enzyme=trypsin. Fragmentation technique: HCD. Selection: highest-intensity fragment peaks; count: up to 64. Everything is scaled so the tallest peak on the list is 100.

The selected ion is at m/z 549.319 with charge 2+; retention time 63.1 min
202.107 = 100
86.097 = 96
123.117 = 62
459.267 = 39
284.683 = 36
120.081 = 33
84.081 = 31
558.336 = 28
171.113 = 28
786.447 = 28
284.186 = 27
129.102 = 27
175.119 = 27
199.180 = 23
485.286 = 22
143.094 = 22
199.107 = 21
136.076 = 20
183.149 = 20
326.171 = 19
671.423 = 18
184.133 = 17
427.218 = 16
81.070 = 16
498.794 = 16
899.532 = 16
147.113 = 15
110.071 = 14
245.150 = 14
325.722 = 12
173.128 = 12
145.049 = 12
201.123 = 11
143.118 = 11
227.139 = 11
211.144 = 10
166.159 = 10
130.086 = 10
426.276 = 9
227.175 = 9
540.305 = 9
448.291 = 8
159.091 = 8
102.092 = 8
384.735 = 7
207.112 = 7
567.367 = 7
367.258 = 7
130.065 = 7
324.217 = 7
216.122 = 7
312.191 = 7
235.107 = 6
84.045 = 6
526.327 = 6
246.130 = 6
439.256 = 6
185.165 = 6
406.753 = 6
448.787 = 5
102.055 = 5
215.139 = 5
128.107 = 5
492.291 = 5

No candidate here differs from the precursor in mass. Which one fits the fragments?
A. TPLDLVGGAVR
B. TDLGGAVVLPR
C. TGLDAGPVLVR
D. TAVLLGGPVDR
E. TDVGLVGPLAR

Which one? A, TPLDLVGGAVR.

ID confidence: secure, 99%
Peak annotations: y1 175.119, y5 459.267, y6 558.336, y7 671.423, y8 786.447, y9 899.532, y10^2 498.794, b2 199.107, b3 312.191, b4 427.218, b5 540.305, a2 171.113, internal PLD 326.171, internal PLDL 439.256, imm. L/I 86.097